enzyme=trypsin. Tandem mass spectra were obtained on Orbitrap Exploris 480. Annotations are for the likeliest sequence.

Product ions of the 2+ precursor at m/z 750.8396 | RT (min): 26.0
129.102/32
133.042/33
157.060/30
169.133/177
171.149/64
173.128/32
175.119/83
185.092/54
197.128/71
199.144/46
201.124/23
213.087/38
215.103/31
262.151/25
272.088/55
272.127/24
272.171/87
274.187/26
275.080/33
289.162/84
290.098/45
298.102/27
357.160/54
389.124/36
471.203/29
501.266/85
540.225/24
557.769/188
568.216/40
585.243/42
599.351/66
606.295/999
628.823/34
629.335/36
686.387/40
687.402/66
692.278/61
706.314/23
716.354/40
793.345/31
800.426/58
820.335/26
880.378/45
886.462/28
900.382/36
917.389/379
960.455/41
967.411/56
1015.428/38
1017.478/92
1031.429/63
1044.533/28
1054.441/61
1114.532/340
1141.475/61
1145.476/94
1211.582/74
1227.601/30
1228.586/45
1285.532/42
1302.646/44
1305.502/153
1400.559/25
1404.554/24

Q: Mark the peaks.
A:
imm. C(cam): 133.042
b2-H2O: 157.060
int(VV-CO): 171.149
y1: 175.119
int(SP): 185.092
int(VV): 199.144
int(DP): 213.087
b3-H2O: 272.088
y2: 274.187
int(C[Carbamidomethyl]N): 275.080
b3: 290.098
y10^2: 557.769
y5: 599.351
y11^2: 606.295
y6: 686.387
y7: 800.426
y8: 960.455
y9: 1017.478
y10: 1114.532
y11: 1211.582

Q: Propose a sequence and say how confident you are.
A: SSDPPGC[Carbamidomethyl]NSPEVVR - 0.99

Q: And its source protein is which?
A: Cystatin fetuin-B-type domain-containing protein (A0A8C4H319), residues 20 to 33.

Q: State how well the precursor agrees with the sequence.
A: With a calculated m/z of 750.8410, the error comes to -1.9 ppm.